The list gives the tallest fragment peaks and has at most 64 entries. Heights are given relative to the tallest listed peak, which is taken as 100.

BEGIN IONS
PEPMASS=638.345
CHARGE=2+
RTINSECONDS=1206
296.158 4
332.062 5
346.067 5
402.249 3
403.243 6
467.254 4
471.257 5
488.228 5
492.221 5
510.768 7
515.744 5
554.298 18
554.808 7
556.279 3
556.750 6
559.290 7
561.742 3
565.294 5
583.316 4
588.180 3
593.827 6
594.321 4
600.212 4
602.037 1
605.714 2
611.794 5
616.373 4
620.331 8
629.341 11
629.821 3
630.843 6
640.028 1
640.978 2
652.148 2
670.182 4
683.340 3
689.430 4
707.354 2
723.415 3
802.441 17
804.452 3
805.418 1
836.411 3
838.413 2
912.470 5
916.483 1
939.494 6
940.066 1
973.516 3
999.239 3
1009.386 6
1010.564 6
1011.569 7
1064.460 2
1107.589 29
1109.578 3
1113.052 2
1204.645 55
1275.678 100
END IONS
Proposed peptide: APPAHDATLVQR
Confidence: 99%
Formula: C55H90N18O17
Calculated mass: 1274.6731 Da
Protein match: AtzE family amidohydrolase (CCNA_02696, A0A0H3CAH9)
Precursor neutral mass: 1274.675 Da
Order not shown by the fragments: P3-A4, D6-A7, T8-L9, Q11-R12
Peak annotations:
| m/z | ion |
|---|---|
| 402.249 | y3 |
| 616.373 | y5 |
| 802.441 | y7 |
| 939.494 | y8 |
| 1107.589 | y10 |
| 554.298 | y10^2+ |
| 1204.645 | y11 |
| 973.516 | b10 |
| 593.827 | y11-H2O^2+ |
| 594.321 | y11-NH3^2+ |
| 629.341 | parent-H2O^2+ |
| 629.821 | parent-NH3^2+ |
| 1275.678 | parent |
| 492.221 | int. PAHDA |

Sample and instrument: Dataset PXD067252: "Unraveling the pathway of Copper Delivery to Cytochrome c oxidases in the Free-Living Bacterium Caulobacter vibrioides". The sample under study is from Caulobacter vibrioides NA1000. Sample conditions: strain: NA1000; material: whole cells. The digest was prepared with trypsin. Instrument = timsTOF Pro.